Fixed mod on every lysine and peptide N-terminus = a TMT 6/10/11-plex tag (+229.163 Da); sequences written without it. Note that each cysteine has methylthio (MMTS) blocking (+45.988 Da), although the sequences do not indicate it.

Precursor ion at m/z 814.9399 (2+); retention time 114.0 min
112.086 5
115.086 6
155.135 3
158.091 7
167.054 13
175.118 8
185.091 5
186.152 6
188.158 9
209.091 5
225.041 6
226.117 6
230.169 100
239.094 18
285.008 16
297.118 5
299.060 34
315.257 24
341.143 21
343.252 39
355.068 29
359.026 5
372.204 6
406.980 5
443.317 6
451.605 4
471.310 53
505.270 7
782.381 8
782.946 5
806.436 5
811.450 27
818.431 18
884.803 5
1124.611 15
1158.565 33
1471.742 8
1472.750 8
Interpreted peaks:
  230.17 whole tag
  471.31 b2
  343.25 b1
  1158.57 y10
  811.45 b5
  315.26 a1
  341.14 internal PQD
  818.43 y7
  1124.61 b8
  175.12 y1
  505.27 y4
  158.09 y1-NH3
  443.32 a2
  226.12 internal QP
  112.09 imm R-NH3
Suggested sequence: LQPQDALETQTR
Estimated probability: 90%
Mods: only the fixed ones; Molecular formula: C66[13C]4H118N19[15N]O24; Theoretical neutral mass: 1627.8732 Da; Precursor mass error: -4.9 ppm; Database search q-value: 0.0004; Protein: mRNA cap guanine-N(7) methyltransferase (Rnmt, Q5U2U7); Position in protein: 110-121; Taxon: Rattus norvegicus

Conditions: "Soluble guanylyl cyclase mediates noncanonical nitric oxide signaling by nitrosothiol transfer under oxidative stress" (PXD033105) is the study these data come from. The study covers Mus musculus and Rattus norvegicus. The peptides result from digestion with trypsin. Data acquired on Q Exactive HF.